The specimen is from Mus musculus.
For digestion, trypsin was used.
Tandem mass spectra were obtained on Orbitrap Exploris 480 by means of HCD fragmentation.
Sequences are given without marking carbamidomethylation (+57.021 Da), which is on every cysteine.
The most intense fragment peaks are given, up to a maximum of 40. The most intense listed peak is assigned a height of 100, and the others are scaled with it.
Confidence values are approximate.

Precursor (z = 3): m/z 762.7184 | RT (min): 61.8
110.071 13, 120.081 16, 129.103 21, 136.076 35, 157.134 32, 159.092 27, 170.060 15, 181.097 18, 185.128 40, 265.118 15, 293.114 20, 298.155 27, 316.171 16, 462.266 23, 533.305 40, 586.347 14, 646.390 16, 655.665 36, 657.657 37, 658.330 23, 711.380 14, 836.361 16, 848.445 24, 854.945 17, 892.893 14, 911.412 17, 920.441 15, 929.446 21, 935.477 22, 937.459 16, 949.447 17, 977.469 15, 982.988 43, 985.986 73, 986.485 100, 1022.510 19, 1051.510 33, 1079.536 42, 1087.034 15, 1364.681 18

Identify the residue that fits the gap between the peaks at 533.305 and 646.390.
The separation is 113.085, consistent with leucine or isoleucine (L/I) at residue mass 113.084.

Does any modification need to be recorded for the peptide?
Yes, namely deamidation on N10.

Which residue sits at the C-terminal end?
The residue is arginine (R).

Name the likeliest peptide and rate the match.
LAMLQEHVGN[+0.9840]LGSSSDLASTVR (fairly high, 90%)

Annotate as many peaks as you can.
| m/z | ion |
|---|---|
| 110.071 | immonium H |
| 157.134 | a2 |
| 185.128 | b2 |
| 298.155 | b3-H2O |
| 316.171 | b3 |
| 462.266 | y4 |
| 533.305 | y5 |
| 646.390 | y6 |
| 848.445 | y8 |
| 920.441 | y18-H2O++ |
| 929.446 | y18++ |
| 935.477 | y9 |
| 977.469 | y19-NH3++ |
| 985.986 | y19++ |
| 986.485 | y19++ isotope |
| 1022.510 | y10 |
| 1051.510 | y20++ |
| 1079.536 | y11 |
| 1087.034 | y21++ |
| 1364.681 | y14 |

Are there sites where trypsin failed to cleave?
None were missed.

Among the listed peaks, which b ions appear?
b2 and b3.

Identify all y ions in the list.
y4, y5, y6, y8, y9, y10, y11, y14, y18, y19, y20 and y21.

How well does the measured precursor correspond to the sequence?
Calculated m/z 762.7180 implies an error of +0.5 ppm.